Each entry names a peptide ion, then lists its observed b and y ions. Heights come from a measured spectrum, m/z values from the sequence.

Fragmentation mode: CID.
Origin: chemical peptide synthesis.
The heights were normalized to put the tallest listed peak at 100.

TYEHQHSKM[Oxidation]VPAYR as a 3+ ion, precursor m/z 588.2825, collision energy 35
[175.119, 3] [y1]
[205.113, 1] [y3++]
[253.640, 3] [y4++]
[265.118, 16] [b2]
[266.114, 4] [b4++]
[330.143, 1] [b5++]
[338.182, 1] [y2]
[394.161, 6] [b3]
[398.672, 2] [b6++]
[409.219, 4] [y3]
[440.739, 8] [y7++]
[442.188, 4] [b7++]
[484.255, 19] [y8++]
[506.236, 100] [b8++]
[506.272, 100] [y4]
[531.220, 14] [b4]
[552.785, 23] [y9++]
[579.753, 51] [b9++]
[605.341, 17] [y5]
[616.814, 14] [y10++]
[629.288, 44] [b10++]
[659.278, 8] [b5]
[677.814, 3] [b11++]
[685.343, 52] [y11++]
[749.865, 80] [y12++]
[752.376, 28] [y6]
[794.864, 3] [b13++]
[796.337, 14] [b6]
[831.396, 6] [y13++]
[880.471, 2] [y7]
[883.369, 6] [b7]
[967.503, 2] [y8]
[1011.464, 3] [b8]
[1104.562, 1] [y9]
[1158.500, 1] [b9]
[1232.620, 1] [y10]
[1257.568, 1] [b10]
[1425.658, 1] [b12]

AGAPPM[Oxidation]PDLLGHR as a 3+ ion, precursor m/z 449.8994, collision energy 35
[129.066, 1] [b2]
[156.593, 1] [y2++]
[175.119, 1] [y1]
[185.103, 1] [y3++]
[200.103, 8] [b3]
[241.645, 1] [y4++]
[297.156, 1] [b4]
[298.187, 1] [y5++]
[312.178, 1] [y2]
[355.701, 1] [y6++]
[369.199, 1] [y3]
[394.208, 1] [b5]
[404.227, 1] [y7++]
[477.745, 1] [y8++]
[482.283, 1] [y4]
[526.271, 6] [y9++]
[541.244, 1] [b6]
[574.798, 100] [y10++]
[587.290, 1] [b12++]
[595.367, 1] [y5]
[610.316, 10] [y11++]
[638.827, 5] [y12++]
[710.394, 1] [y6]
[753.324, 1] [b8]
[807.447, 1] [y7]
[866.408, 1] [b9]
[1051.535, 1] [y9]

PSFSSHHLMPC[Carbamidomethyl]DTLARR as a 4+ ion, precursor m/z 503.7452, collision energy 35
[175.119, 2] [y1]
[185.092, 6] [b2]
[206.134, 1] [y5+++]
[244.477, 1] [y6+++]
[258.174, 2] [y4++]
[260.786, 1] [b7+++]
[298.480, 1] [b8+++]
[308.698, 36] [y5++]
[322.145, 2] [b6++]
[330.171, 1] [y8+++]
[331.220, 1] [y2]
[332.160, 1] [b3]
[342.160, 1] [b9+++]
[366.212, 1] [y6++]
[374.511, 2] [b10+++]
[390.675, 18] [b7++]
[402.257, 2] [y3]
[411.546, 1] [y10+++]
[419.193, 3] [b4]
[427.855, 1] [b11+++]
[447.217, 10] [b8++]
[457.232, 19] [y11+++]
[466.197, 4] [b12+++]
[494.753, 42] [y8++]
[499.880, 1] [b13+++]
[512.737, 2] [b9++]
[515.341, 1] [y4]
[531.929, 3] [y13+++]
[560.273, 28] [y9++]
[561.254, 14] [b15+++]
[561.263, 14] [b10++]
[613.287, 3] [b16+++]
[616.816, 19] [y10++]
[638.974, 100] [y16+++]
[641.279, 4] [b11++]
[643.283, 14] [b6]
[685.345, 15] [y11++]
[698.792, 16] [b12++]
[731.416, 1] [y6]
[753.874, 1] [y12++]
[780.342, 2] [b7]
[797.391, 1] [y13++]
[805.858, 1] [b14++]
[840.906, 1] [y14++]
[841.377, 3] [b15++]
[891.447, 1] [y7]
[893.426, 1] [b8]
[919.427, 1] [b16++]
[988.499, 1] [y8]
[1024.467, 2] [b9]
[1497.625, 1] [b13]

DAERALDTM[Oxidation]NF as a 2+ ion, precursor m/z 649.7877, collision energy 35
[187.071, 1] [b2]
[272.130, 1] [b5++]
[280.129, 16] [y2]
[316.114, 2] [b3]
[386.185, 1] [b7++]
[427.165, 23] [y3]
[436.709, 1] [b8++]
[472.215, 18] [b4]
[492.234, 2] [y8++]
[510.227, 9] [b9++]
[528.212, 45] [y4]
[543.252, 19] [b5]
[556.756, 8] [y9++]
[567.248, 39] [b10++]
[592.274, 2] [y10++]
[643.239, 1] [y5]
[656.336, 100] [b6]
[756.323, 10] [y6]
[771.363, 74] [b7]
[827.360, 13] [y7]
[872.411, 32] [b8]
[983.461, 5] [y8]
[1019.446, 51] [b9]
[1112.504, 1] [y9]
[1133.489, 6] [b10]

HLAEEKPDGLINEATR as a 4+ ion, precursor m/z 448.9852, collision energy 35
[138.587, 1] [y2++]
[174.106, 1] [y3++]
[175.119, 2] [y1]
[226.119, 2] [b4++]
[238.627, 1] [y4++]
[251.150, 1] [b2]
[276.167, 16] [y2]
[290.640, 1] [b5++]
[295.648, 27] [y5++]
[307.487, 1] [b8+++]
[322.187, 1] [b3]
[326.494, 1] [b9+++]
[347.204, 24] [y3]
[352.190, 4] [y6++]
[354.687, 1] [b6++]
[364.189, 3] [b10+++]
[405.223, 1] [y11+++]
[437.243, 2] [y8++]
[460.727, 1] [b8++]
[476.246, 11] [y4]
[489.238, 8] [b9++]
[491.251, 1] [y13+++]
[514.930, 1] [y14+++]
[540.274, 1] [b15+++]
[543.283, 1] [y10++]
[545.780, 100] [b10++]
[552.625, 1] [y15+++]
[580.273, 5] [b5]
[590.289, 24] [y5]
[602.322, 57] [b11++]
[607.330, 1] [y11++]
[659.344, 13] [b12++]
[703.373, 1] [y6]
[708.367, 1] [b6]
[723.865, 6] [b13++]
[736.373, 1] [y13++]
[759.383, 1] [b14++]
[805.420, 1] [b7]
[809.907, 1] [b15++]
[873.479, 1] [y8]
[920.447, 1] [b8]
[977.469, 1] [b9]
[1090.553, 1] [b10]
[1317.680, 1] [b12]

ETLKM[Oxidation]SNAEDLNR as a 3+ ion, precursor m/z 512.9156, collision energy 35
[201.627, 7] [y3++]
[236.642, 1] [b4++]
[323.661, 1] [y5++]
[353.676, 1] [b6++]
[402.246, 83] [y3]
[416.201, 2] [y7++]
[459.717, 3] [y8++]
[472.277, 1] [b4]
[517.273, 100] [y4]
[533.235, 7] [y9++]
[568.250, 3] [b10++]
[597.283, 16] [y10++]
[619.312, 1] [b5]
[624.792, 2] [b11++]
[646.315, 73] [y5]
[653.825, 11] [y11++]
[704.348, 1] [y12++]
[706.344, 1] [b6]
[717.353, 30] [y6]
[820.387, 2] [b7]
[831.396, 2] [y7]
[891.424, 2] [b8]
[918.428, 1] [y8]
[1020.467, 1] [b9]
[1065.463, 1] [y9]
[1135.494, 1] [b10]

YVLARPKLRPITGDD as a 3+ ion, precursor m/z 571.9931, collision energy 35
[249.072, 1] [y2]
[263.139, 7] [b2]
[302.184, 1] [b5++]
[306.093, 1] [y3]
[376.223, 1] [b3]
[387.193, 1] [y7++]
[407.141, 1] [y4]
[447.260, 1] [b4]
[471.300, 1] [b8++]
[520.225, 1] [y5]
[549.351, 4] [b9++]
[556.309, 2] [y10++]
[603.361, 2] [b5]
[617.278, 2] [y6]
[634.359, 2] [y11++]
[654.419, 2] [b11++]
[669.878, 18] [y12++]
[700.414, 1] [b6]
[704.943, 1] [b12++]
[726.420, 100] [y13++]
[733.454, 8] [b13++]
[773.379, 1] [y7]
[775.954, 15] [y14++]
[790.967, 27] [b14++]
[828.509, 1] [b7]
[886.463, 1] [y8]
[941.593, 1] [b8]
[1014.558, 1] [y9]
[1097.694, 1] [b9]
[1111.611, 1] [y10]

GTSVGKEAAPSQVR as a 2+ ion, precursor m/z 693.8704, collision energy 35
[246.108, 1] [b3]
[274.187, 1] [y2]
[345.177, 4] [b4]
[364.706, 1] [y7++]
[365.690, 1] [b8++]
[401.209, 1] [b9++]
[402.198, 4] [b5]
[402.246, 4] [y3]
[449.735, 1] [b10++]
[489.278, 3] [y4]
[493.251, 8] [b11++]
[493.275, 8] [y9++]
[521.786, 9] [y10++]
[530.293, 4] [b6]
[557.280, 3] [b12++]
[571.320, 14] [y11++]
[586.331, 100] [y5]
[614.836, 14] [y12++]
[657.368, 34] [y6]
[659.336, 24] [b7]
[728.405, 55] [y7]
[730.373, 18] [b8]
[801.410, 30] [b9]
[857.448, 54] [y8]
[898.463, 1] [b10]
[985.495, 12] [b11]
[985.543, 12] [y9]
[1042.564, 30] [y10]
[1113.553, 3] [b12]
[1141.632, 2] [y11]
[1212.622, 6] [b13]
[1228.664, 1] [y12]